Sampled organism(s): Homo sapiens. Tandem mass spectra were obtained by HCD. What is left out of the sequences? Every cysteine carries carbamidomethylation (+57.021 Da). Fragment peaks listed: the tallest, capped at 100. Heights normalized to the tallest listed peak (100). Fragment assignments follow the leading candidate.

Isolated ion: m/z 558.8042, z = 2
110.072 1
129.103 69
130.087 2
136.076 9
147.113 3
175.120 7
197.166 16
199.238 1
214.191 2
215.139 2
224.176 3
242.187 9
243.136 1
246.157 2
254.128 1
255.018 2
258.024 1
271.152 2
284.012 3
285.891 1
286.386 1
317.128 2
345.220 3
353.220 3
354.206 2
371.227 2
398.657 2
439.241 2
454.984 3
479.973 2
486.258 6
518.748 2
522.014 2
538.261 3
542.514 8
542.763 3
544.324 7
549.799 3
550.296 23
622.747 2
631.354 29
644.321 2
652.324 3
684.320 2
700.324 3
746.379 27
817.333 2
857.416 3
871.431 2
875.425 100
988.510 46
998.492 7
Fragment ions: y1 +R (175.120) | y2 +A (246.157) | y5 +AQV (544.324) | y6 +S (631.354) | y7 +D (746.379) | y8 +E (875.425) | y9 +I (988.510) | b2 +KI (242.187) | b3 +E (371.227) | b4 +D (486.258) | b6 +SA (644.321) | y8-H2O (857.416) | b2-H2O (224.176) | b3-H2O (353.220) | b3-NH3 (354.206) | a2 (214.191) | parent-H2O^2 (549.799) | parent-NH3^2 (550.296) | int. IE-CO (215.139) | int. IE (243.136)
What it could be:
#1 KIEDSAQVAR [99%]
PTMs: none
Molecular formula: C46H81N15O17
Monoisotopic mass: 1115.5935 Da
Explained intensity: 63%
Cleavages seen: 8 of 9
From protein: SAM pointed domain-containing Ets transcription factor (SPDEF, O95238)
Position in protein: 280-289
Precursor neutral mass: 1115.594 Da
Order not shown by the fragments: Q7-V8